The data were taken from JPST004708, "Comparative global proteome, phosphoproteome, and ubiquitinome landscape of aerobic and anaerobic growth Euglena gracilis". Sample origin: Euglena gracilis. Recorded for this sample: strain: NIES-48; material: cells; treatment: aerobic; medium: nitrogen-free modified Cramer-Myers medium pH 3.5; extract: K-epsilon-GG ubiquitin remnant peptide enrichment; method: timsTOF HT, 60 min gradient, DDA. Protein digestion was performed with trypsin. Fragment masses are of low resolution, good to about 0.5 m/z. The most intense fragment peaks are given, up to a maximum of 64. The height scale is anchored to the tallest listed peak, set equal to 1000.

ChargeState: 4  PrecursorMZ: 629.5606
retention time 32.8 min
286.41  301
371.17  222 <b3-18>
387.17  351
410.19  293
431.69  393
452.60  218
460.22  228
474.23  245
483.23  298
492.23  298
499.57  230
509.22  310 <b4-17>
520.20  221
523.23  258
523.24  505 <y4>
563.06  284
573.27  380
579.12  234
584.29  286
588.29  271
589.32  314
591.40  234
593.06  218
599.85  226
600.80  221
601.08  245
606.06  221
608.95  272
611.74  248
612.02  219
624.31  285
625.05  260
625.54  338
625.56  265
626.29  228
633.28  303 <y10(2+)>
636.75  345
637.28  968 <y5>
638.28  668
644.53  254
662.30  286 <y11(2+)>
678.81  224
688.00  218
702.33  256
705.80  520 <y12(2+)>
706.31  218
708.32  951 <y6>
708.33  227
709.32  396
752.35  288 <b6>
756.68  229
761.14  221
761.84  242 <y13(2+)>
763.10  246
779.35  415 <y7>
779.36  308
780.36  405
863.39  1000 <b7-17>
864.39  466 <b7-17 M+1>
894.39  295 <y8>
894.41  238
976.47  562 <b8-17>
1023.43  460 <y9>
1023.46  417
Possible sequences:
1) QLFHPEQLISGK[GG]EDAANNYAR - 99%
Modifications: a diglycine remnant of ubiquitin on K12; Formula: C109H167N33O36; Mass error: -4.7 ppm; Matched intensity: 37%; Bonds covered: 11 of 20; Observed mass: 2514.213 Da; Stretches of unproven order: Q1-E6, Q7-L8, N18-R21